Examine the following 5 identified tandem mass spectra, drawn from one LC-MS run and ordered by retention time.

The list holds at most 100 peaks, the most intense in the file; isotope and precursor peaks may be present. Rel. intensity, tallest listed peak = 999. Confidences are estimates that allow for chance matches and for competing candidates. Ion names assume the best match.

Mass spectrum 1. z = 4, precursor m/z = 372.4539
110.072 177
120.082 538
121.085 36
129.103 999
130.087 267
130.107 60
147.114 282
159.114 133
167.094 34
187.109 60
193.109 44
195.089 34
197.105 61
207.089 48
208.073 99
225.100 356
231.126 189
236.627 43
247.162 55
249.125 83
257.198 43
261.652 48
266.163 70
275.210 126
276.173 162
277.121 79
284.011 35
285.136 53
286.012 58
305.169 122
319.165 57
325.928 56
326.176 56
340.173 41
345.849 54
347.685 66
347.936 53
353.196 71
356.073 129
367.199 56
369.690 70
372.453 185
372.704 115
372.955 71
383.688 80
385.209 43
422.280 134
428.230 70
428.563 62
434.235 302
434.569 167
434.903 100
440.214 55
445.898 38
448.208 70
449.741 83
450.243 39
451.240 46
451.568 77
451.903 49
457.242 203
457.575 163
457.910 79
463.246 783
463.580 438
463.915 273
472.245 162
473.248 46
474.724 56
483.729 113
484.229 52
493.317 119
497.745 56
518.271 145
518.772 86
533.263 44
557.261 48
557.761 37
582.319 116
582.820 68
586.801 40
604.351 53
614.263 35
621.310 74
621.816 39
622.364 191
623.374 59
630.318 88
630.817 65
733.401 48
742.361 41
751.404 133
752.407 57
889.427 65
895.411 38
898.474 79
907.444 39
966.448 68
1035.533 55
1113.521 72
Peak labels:
147.114,y1 +K
275.210,y2 +K
422.280,y3 +F
493.317,y4 +A
247.162,y4++
622.364,y5 +E
751.404,y6 +E
898.474,y7 +F
449.741,y7++
1035.533,y8 +H
518.271,y8++
345.849,y8+++
582.319,y9++ +K
434.235,y10+++ +H
325.928,y10++++
463.246,y11+++ +S
347.685,y11++++
187.109,b2 +VS
497.745,b8++
533.263,b9++ +A
129.103,y1-H2O
130.087,y1-NH3
257.198,y2-H2O
604.351,y5-H2O
733.401,y6-H2O
367.199,y6-H2O++
159.114,a2
372.453,prec++++
197.105,int SH-CO
207.089,int SH-H2O
225.100,int SH
249.125,int FE-CO
266.163,int HK
276.173,int FK
277.121,int FE
285.136,int HF
353.196,int SHK
110.072,immonium H
120.082,immonium F
121.085,immonium F iso1
130.107,y1-H2O iso1
326.176,y10++++ iso1
347.936,y11++++ iso1
372.704,prec++++ iso1
372.955,prec++++ iso2
434.569,y10+++ iso1
434.903,y10+++ iso2
450.243,y7++ iso1
463.580,y11+++ iso1
463.915,y11+++ iso2
518.772,y8++ iso1
582.820,y9++ iso1
623.374,y5 iso1
752.407,y6 iso1
Leading candidate: VSHKHFEEAFKK
Conf.: 0.99
Molecular formula: C69H103N19O18 | Matched intensity: 72%

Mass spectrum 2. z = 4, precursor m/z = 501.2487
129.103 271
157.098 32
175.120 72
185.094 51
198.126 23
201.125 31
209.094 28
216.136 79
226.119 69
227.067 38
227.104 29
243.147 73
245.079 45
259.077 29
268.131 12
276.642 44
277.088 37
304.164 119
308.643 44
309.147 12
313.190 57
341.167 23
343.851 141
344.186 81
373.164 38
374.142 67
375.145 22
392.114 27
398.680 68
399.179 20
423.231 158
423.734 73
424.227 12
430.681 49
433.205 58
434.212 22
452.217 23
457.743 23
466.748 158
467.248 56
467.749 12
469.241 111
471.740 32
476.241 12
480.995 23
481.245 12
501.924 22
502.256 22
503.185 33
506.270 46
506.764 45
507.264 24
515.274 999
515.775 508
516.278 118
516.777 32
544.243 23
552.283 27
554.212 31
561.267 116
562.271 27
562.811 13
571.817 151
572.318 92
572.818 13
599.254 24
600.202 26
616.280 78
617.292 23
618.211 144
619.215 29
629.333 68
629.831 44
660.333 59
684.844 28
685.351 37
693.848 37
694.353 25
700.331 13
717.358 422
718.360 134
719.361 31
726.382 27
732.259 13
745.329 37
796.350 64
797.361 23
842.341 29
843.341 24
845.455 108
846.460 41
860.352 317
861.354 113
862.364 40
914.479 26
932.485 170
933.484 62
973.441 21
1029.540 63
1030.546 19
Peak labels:
175.120,y1 +R
304.164,y2 +E
433.205,y3 +E
561.267,y4 +Q
660.333,y5 +V
717.358,y6 +G
845.455,y7 +K
423.231,y7++
932.485,y8 +S
466.748,y8++
1029.540,y9 +P
515.274,y9++
343.851,y9+++
571.817,y10++ +L
629.333,y11++ +D
693.848,y12++ +E
243.147,b2 +KN
469.241,b4 +PE
616.280,b5 +M[Oxidation]
308.643,b5++
745.329,b6 +E
373.164,b6++
860.352,b7 +D
430.681,b7++
973.441,b8 +L
481.245,b13+++
544.243,y4-NH3
700.331,y6-NH3
914.479,y8-H2O
457.743,y8-H2O++
506.270,y9-H2O++
506.764,y9-NH3++
562.811,y10-H2O++
684.844,y12-H2O++
226.119,b2-NH3
452.217,b4-NH3
552.283,b5-CH4SO
599.254,b5-NH3
796.350,b7-CH4SO
842.341,b7-H2O
129.103,int GV-CO
157.098,int GV
185.094,int PS
198.126,int SK-H2O
209.094,int PE-H2O
216.136,int SK
227.067,int ED-H2O
227.104,int PE
245.079,int ED
259.077,int EM[Oxidation]-H2O
277.088,int EM[Oxidation]
313.190,int PSK
374.142,int PEM[Oxidation]
392.114,int M[Oxidation]ED
503.185,int PEM[Oxidation]E
618.211,int PEM[Oxidation]ED
309.147,b5++ iso1
344.186,y9+++ iso1
375.145,int PEM[Oxidation] iso1
423.734,y7++ iso1
434.212,y3 iso1
467.248,y8++ iso1
467.749,y8++ iso2
507.264,y9-NH3++ iso1
515.775,y9++ iso1
516.278,y9++ iso2
516.777,y9++ iso3
562.271,y4 iso1
572.318,y10++ iso1
572.818,y10++ iso2
619.215,int PEM[Oxidation]ED iso1
629.831,y11++ iso1
685.351,y12-H2O++ iso1
694.353,y12++ iso1
718.360,y6 iso1
719.361,y6 iso2
843.341,b7-H2O iso1
846.460,y7 iso1
861.354,b7 iso1
862.364,b7 iso2
933.484,y8 iso1
1030.546,y9 iso1
Leading candidate: KNPEM[Oxidation]EDLPSKGVQEER
Conf.: 0.99
Molecular formula: C82H136N24O32S | Matched intensity: 94%

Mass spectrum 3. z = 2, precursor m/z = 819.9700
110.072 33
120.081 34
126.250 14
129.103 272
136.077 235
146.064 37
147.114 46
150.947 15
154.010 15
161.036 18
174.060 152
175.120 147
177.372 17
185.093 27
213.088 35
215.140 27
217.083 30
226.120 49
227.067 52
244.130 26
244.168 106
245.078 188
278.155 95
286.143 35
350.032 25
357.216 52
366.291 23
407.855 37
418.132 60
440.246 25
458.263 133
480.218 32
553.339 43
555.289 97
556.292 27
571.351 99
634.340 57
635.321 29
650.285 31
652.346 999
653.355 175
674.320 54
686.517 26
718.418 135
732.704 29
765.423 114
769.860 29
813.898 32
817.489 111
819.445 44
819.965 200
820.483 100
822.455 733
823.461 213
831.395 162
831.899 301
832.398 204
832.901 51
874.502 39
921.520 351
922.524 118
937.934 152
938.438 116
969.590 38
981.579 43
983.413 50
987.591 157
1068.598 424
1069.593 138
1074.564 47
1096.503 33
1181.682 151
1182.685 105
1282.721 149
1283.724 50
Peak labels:
175.120,y1 +R
555.289,y5
652.346,y6 +P
765.423,y7 +L
822.455,y8 +G
921.520,y9 +V
1068.598,y10 +F
1282.721,y12 +TL
357.216,b3 +LDK
458.263,b4 +T
571.351,b5 +L
718.418,b6 +F
817.489,b7 +V
874.502,b8 +G
987.591,b9 +L
1181.682,b11 +PP
634.340,y6-H2O
635.321,y6-NH3
440.246,b4-H2O
553.339,b5-H2O
969.590,b9-H2O
819.965,prec++
215.140,int TL
244.130,int DK
120.081,immonium F
556.292,y5 iso1
653.355,y6 iso1
823.461,y8 iso1
922.524,y9 iso1
1069.593,y10 iso1
1182.685,b11 iso1
1283.724,y12 iso1
Leading candidate: LDKTLFVGLPPPADR
Conf.: 0.99
Molecular formula: C76H123N19O21 | Matched intensity: 62%

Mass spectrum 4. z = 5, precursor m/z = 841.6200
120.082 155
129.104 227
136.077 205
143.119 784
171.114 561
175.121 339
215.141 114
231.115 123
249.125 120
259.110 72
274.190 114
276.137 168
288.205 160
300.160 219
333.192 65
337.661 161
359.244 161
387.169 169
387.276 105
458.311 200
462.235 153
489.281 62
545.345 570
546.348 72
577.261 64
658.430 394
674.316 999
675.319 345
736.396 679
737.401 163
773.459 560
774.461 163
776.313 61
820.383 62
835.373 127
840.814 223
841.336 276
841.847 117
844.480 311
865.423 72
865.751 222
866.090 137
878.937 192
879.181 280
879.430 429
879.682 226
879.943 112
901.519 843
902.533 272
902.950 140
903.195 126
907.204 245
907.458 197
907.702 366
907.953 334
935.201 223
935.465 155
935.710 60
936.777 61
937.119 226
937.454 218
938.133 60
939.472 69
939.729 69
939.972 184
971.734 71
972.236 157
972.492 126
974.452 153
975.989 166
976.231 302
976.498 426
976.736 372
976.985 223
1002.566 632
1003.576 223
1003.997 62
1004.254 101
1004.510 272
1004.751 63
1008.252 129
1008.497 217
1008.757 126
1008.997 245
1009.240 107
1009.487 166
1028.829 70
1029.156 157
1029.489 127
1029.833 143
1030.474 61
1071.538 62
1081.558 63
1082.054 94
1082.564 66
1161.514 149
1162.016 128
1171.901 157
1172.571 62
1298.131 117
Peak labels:
175.121,y1 +R
274.190,y2 +V
387.276,y3 +L
458.311,y4 +A
545.345,y5 +S
658.430,y6 +L
773.459,y7 +D
901.519,y9 +GA
1002.566,y10 +T
935.465,y16++
215.141,b2 +TI
300.160,int LDA
136.077,immonium Y
546.348,y5 iso1
774.461,y7 iso1
1003.576,y10 iso1
Leading candidate: TITKNGTKPPLDADVNLEAIAGDLRC[Carbamidomethyl]DC[Carbamidomethyl]YTGADLSALVR
Conf.: 0.90
Molecular formula: C178H295N51O62S2 | Matched intensity: 23%

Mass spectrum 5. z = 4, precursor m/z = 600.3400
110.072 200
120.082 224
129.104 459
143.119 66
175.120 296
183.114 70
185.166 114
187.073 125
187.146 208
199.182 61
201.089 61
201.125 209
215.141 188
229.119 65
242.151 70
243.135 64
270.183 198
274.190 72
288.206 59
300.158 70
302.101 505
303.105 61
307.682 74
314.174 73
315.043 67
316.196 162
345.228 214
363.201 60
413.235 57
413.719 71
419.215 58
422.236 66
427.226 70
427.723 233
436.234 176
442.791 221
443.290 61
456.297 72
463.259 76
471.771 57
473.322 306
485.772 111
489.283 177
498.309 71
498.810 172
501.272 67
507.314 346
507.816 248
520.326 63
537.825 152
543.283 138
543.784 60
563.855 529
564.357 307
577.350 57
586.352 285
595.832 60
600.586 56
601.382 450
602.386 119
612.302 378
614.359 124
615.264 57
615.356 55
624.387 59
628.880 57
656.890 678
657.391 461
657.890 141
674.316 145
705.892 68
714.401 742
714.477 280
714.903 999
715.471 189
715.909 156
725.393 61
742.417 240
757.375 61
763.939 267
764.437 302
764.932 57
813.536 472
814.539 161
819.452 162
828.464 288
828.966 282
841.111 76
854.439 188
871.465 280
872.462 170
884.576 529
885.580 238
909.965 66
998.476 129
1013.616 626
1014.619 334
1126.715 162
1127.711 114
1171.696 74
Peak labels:
715.471,y6
628.880,y11++
714.903,y13++ +DG
764.437,y14++ +V
129.104,b2++ +KK
501.272,b4 +ED
614.359,b5 +L
307.682,b5++
742.417,b6 +Q
871.465,b7 +E
436.234,b7++
485.772,b8++ +V
543.283,b9++ +D
757.375,b13++
201.125,y2-NH3
498.810,y9-H2O++
705.892,y13-H2O++
725.393,b6-NH3
363.201,b6-NH3++
854.439,b7-NH3
427.226,b7-H2O++
427.723,b7-NH3++
595.832,prec-H2O++++
300.158,int GEI
302.101,int DGE
314.174,int IEA
456.297,int QKKA
303.105,int DGE iso1
543.784,b9++ iso1
872.462,b7 iso1
Leading candidate: KKEDLQEVDGEIEAVLQKKAK
Conf.: 0.99
Molecular formula: C104H180N28O36 | Matched intensity: 28%

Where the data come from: The specimen is from Homo sapiens. Proteins were proteolysed with trypsin. The data were collected using HCD fragmentation.